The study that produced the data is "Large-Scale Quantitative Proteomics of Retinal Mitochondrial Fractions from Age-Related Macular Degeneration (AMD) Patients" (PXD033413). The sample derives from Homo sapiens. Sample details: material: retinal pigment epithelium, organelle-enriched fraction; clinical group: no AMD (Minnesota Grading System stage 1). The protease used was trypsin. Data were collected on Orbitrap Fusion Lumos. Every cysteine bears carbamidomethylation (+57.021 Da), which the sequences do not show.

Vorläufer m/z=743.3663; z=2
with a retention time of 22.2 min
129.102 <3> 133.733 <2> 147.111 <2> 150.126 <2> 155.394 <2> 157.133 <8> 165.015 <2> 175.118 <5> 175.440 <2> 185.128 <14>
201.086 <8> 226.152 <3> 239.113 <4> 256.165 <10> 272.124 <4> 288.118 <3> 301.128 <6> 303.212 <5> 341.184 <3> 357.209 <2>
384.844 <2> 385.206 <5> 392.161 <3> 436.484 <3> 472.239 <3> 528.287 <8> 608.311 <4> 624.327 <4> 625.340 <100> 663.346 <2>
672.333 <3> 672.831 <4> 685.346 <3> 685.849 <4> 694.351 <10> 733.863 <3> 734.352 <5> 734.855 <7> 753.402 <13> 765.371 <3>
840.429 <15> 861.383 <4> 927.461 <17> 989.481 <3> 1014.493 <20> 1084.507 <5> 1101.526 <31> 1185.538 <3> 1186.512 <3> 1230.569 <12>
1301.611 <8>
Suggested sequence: LAAESSSSQPPQQR
Confidence in the match: very high, 99%
Lower-ranked matches: none in contention
Modifications: none
Calculated mass: 1484.7219 Da
Bond coverage: 10 of 13
Species: Homo sapiens
Measured neutral mass: 1484.718 Da
Order not fixed by the main ion series: L1-A2, P11-Q13
Peak labels: {"175.118": "y1", "528.287": "y4", "625.340": "y5", "753.402": "y6", "840.429": "y7", "927.461": "y8", "1014.493": "y9", "1101.526": "y10", "1230.569": "y11", "1301.611": "y12", "185.128": "b2", "256.165": "b3", "385.206": "b4", "472.239": "b5", "608.311": "y5-17", "1084.507": "y10-17", "157.133": "a2", "357.209": "a4", "734.855": "p-17^2+", "201.086": "int AE", "272.124": "int AAE", "288.118": "int AES"}